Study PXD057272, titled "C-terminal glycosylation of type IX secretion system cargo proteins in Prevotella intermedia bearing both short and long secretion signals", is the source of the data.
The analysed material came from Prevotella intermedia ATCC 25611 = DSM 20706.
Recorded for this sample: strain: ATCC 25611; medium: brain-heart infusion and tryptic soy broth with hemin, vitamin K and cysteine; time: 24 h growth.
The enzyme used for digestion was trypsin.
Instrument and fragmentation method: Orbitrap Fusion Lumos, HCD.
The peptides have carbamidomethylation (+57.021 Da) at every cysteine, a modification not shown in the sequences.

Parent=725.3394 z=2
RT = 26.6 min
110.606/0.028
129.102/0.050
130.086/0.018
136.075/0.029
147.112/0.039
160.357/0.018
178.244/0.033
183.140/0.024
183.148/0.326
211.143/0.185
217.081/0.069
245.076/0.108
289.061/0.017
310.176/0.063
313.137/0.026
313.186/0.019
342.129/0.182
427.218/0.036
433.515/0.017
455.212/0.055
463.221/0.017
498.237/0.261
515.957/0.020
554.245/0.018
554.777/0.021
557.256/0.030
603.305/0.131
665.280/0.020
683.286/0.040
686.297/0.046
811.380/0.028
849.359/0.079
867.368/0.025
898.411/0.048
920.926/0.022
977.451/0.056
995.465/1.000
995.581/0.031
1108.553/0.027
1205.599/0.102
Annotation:
y1	147.112
y2	310.176
y4	554.245
y5	683.286
y6	811.380
y7	898.411
y8	995.465
y8++	498.237
y9	1108.553
y9++	554.777
y10	1205.599
y10++	603.305
b2	245.076
b3	342.129
b4	455.212
y1-H2O	129.102
y1-NH3	130.086
y5-H2O	665.280
y8-H2O	977.451
a2	217.081
a4	427.218
PI-CO internal	183.148
PI internal	211.143
PSK internal	313.186
PSKED internal	557.256
PSKEDE internal	686.297
imm(Y)	136.075
Peptide candidates:
  N[+0.9840]EPIPSKEDEYK - 0.99
Mods: deamidation on N1
Monoisotopic mass: 1448.6671 Da
Precursor mass error: -2.0 ppm
Matched intensity: 89%
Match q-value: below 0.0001
Measured neutral mass: 1448.664 Da
Order not fixed by the main ion series: N1-E2, D9-E10